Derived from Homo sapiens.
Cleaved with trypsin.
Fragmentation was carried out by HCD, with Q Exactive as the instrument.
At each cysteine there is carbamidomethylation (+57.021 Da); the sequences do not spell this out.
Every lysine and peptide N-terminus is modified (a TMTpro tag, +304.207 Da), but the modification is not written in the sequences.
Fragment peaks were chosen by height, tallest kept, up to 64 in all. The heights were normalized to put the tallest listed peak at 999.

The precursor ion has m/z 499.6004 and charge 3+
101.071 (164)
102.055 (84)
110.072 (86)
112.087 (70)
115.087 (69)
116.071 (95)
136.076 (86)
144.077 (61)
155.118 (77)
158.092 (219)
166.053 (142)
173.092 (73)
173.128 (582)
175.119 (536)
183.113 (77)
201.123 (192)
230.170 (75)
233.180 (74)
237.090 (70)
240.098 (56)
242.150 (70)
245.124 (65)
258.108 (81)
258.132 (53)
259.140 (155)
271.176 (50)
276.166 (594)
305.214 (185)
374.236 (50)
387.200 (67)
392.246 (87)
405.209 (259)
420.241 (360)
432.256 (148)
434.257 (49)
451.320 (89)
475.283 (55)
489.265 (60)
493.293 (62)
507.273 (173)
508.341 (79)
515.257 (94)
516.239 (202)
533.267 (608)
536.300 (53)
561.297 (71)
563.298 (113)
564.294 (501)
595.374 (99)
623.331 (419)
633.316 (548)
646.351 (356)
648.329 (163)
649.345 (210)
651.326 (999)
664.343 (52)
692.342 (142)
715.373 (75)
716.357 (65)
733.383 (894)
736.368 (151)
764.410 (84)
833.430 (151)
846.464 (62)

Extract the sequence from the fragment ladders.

The precursor ion (m/z 499.6004, charge 3+) has a neutral mass of 1495.779 Da.

y ladder (C-terminus first), start = water + proton (19.018):
y1 175.119: +156.101 = R
y2 276.166: +101.047 = T
y3 405.209: +129.043 = E
y4 533.267: +128.058 = Q
y5 646.351: +113.084 = L/I
y6 733.383: +87.032 = S
y7 846.464: +113.081 = L/I
MH+ exceeds the last y ion by 650.32, corresponding to a gap consistent with C(+57.02) + W, after taking off the terminal +304.21

b series, read from the N-terminus, beginning at a proton (1.007):
b1 420.241: +419.234 = D with the terminal +304.21
b2 507.273: +87.032 = S
b3 564.294: +57.021 = G
b4 651.326: +87.032 = S
b5 764.410: +113.084 = L/I

We match the spectrum to DSGSISLQETR, calculated mass 1495.780 Da. Telling L from I takes more than these masses.

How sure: 99%
Peak labels: y(1) = 175.119 | y(2) = 276.166 | y(3) = 405.209 | y(4) = 533.267 | y(5) = 646.351 | y(6) = 733.383 | y(7) = 846.464 | b(1) = 420.241 | b(2) = 507.273 | b(3) = 564.294 | b(4) = 651.326 | b(5) = 764.410 | y(1)-NH3 = 158.092 | y(2)-NH3 = 259.140 | y(3)-H2O = 387.200 | y(4)-H2O = 515.257 | y(4)-NH3 = 516.239 | y(4)-H2O²⁺ = 258.132 | y(6)-H2O = 715.373 | y(6)-NH3 = 716.357 | b(2)-H2O = 489.265 | b(4)-H2O = 633.316 | b(6)-H2O = 833.430 | a(1) = 392.246 | a(3) = 536.300 | a(4) = 623.331 | int. SI-CO = 173.128 | int. SI-H2O = 183.113 | int. SI = 201.123 | int. QE-H2O = 240.098 | int. LQ = 242.150 | int. QE = 258.108 | imm(Q) = 101.071 | imm(E) = 102.055 | imm(R-NH3) = 112.087 | intact tag = 305.214